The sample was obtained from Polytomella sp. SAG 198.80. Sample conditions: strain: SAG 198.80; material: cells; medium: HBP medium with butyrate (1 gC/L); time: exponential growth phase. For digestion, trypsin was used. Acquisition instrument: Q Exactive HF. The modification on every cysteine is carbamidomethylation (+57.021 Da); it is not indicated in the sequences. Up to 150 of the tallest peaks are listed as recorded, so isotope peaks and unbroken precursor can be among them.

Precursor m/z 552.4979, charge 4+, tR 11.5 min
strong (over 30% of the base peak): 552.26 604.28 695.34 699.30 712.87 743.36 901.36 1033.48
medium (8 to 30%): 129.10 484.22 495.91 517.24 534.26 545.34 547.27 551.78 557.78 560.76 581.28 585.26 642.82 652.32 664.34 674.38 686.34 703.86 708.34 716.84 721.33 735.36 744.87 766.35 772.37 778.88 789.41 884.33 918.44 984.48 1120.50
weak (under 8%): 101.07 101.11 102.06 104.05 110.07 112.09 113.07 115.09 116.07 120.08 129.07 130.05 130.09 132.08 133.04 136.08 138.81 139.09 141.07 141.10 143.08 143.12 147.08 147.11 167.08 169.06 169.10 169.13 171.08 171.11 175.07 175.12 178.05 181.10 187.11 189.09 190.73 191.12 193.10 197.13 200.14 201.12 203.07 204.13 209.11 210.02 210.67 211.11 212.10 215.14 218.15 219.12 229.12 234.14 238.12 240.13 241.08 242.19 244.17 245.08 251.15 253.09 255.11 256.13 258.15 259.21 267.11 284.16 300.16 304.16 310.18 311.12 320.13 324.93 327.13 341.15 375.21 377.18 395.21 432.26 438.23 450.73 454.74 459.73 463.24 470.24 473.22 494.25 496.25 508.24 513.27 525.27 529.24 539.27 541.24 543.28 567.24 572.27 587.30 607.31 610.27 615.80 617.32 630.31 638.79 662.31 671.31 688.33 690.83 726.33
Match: DRPDTNSDVSSDEDELKER 99%
Modified residues: none | Chemical formula: C86H139N27O41 | Share of listed intensity explained: 36% | Backbone bonds with an ion: 14 of 18 | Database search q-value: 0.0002 | Source protein: Ubiquitin conjugation factor E4 core domain-containing protein (PPAR00522_LOCUS21428, A0A7S0YT21) | Protein positions: 584-602 | Observed mass: 2205.962 Da
Peak labels: 175.12 [y1 +R] | 304.16 [y2 +E] | 432.26 [y3 +K] | 545.34 [y4 +L] | 674.38 [y5 +E] | 789.41 [y6 +D] | 395.21 [y6^2+] | 918.44 [y7 +E] | 459.73 [y7^2+] | 1033.48 [y8 +D] | 517.24 [y8^2+] | 1120.50 [y9 +S] | 560.76 [y9^2+] | 604.28 [y10^2+ +S] | 484.22 [b4] | 585.26 [b5 +T] | 699.30 [b6 +N] | 901.36 [b8 +SD] | 450.73 [y7-H2O^2+] | 508.24 [y8-H2O^2+] | 255.11 [b2-NH3] | 567.24 [b5-H2O] | 341.15 [b6-H2O^2+] | 884.33 [b8-NH3] | 671.31 [a6] | 470.24 [internal-RPDT] | 101.11 [immonium K] | 102.06 [immonium E] | 112.09 [immonium R-NH3]